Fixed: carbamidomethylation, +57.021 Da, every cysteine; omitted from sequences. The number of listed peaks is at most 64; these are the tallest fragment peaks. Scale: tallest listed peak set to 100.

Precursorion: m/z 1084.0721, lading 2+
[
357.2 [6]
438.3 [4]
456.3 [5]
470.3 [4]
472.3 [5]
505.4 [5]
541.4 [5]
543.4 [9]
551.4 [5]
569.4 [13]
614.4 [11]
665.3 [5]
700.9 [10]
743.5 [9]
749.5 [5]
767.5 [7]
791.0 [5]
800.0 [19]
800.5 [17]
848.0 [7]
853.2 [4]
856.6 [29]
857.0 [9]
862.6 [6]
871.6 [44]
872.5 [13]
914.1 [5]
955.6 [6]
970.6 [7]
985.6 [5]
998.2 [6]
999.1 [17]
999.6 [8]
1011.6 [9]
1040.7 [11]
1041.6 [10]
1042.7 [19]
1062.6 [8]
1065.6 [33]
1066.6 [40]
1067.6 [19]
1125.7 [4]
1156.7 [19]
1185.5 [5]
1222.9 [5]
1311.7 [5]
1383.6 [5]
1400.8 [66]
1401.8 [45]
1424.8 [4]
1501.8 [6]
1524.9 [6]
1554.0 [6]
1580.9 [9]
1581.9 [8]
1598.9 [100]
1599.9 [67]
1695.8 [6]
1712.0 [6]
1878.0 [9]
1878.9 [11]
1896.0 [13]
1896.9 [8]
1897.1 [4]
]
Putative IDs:
* VAGLDIPTPFNGELEAASIPR (prob. 50%)
* VAGLDLPTPFNGELEAASIPR (prob. 50%)
I/L variants: identical fragment masses.
Precursor neutral mass: 2166.130 Da
Peaks accounted for for the first candidate:
y15 1598.9
y15+i 1599.9
y13 1400.8
y13+i 1401.8
y8 856.6
y11 1156.7
y10 1042.7
y15(2+) 800.0
y19(2+) 999.1
b6 569.4
b19 1896.0
y6 614.4
b19-NH3 1878.9
y13(2+) 700.9
b10 1011.6
y7 743.5
y15-H2O 1580.9
y5 543.4
b19-H2O 1878.0
b19+i 1896.9
b8 767.5
y18(2+) 970.6
b15 1554.0
y14 1501.8
y16 1712.0
b17 1695.8
b6-H2O 551.4
y4 472.3
y9 985.6
b5 456.3
y15-H2O(2+) 791.0
b13 1311.7
a6 541.4
b8-H2O 749.5
y17(2+) 914.1
b5-H2O 438.3
b11 1125.7
b14 1424.8

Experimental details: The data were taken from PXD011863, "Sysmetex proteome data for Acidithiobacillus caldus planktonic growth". organism=Acidithiobacillus caldus. Experimental condition: material: planktonic cells. The protease used was trypsin. Measured on LTQ Orbitrap Elite. The fragment scans are low resolution (about ±0.5 m/z).